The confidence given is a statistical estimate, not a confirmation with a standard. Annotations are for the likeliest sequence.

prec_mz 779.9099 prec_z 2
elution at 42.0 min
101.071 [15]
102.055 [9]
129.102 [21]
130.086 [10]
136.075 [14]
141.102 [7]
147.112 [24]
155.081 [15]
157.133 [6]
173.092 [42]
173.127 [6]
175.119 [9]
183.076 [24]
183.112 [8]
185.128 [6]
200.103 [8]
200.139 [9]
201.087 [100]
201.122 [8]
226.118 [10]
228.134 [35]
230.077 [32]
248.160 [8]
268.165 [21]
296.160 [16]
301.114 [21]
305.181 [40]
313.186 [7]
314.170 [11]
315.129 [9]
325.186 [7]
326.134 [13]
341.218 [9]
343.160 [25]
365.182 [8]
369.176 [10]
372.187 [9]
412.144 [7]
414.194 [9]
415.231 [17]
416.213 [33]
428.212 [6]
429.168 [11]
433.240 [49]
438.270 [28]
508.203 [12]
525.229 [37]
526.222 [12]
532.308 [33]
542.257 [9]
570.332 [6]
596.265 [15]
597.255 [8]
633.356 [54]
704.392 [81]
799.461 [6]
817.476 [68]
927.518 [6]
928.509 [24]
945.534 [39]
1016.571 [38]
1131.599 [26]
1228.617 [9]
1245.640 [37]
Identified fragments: 201.087 b(2) | 704.392 y(7) | 817.476 y(8) | 633.356 y(6) | 433.240 y(4) | 173.092 a(2) | 305.181 y(3) | 945.534 y(9) | 1016.571 y(10) | 525.229 b(5)-H2O | 1245.640 y(12) | 228.134 int(IN) | 532.308 y(5) | 416.213 y(4)-NH3 | 230.077 int(ND) | 1131.599 y(11) | 343.160 int(IND) | 147.112 y(1) | 928.509 y(9)-NH3 | 183.076 b(2)-H2O | 301.114 int(NDA) | 129.102 y(1)-H2O | 415.231 y(4)-H2O | 296.160 b(3)-H2O | 101.071 Q immonium | 596.265 b(6)-H2O | 314.170 b(3) | 130.086 y(1)-NH3 | 102.055 a(1) | 200.139 int(IN-CO) | 315.129 int(DAQ) | 1228.617 y(12)-NH3 | 248.160 y(2) | 200.103 int(AQ) | 201.122 int(TV) | 183.112 int(TV-H2O) | 597.255 b(6)-NH3 | 313.186 int(AQL) | 428.212 b(4) | 157.133 int(AI-CO) | 185.128 int(AI) | 927.518 y(9)-H2O | 173.127 int(TV-CO) | 799.461 y(8)-H2O
Candidate sequences:
1. EAINDAQLATVQGTK 99%
Modifications: none; Calculated mass: 1557.7999 Da; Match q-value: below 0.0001; From protein: Transcription elongation factor S-II (TfIIS, P20232); Precursor neutral mass: 1557.805 Da; Residues the ladder does not order: E1-A2

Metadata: The sample derives from Drosophila melanogaster. Enzyme used for proteolysis: trypsin. Fragmentation by HCD; spectra measured on Q Exactive.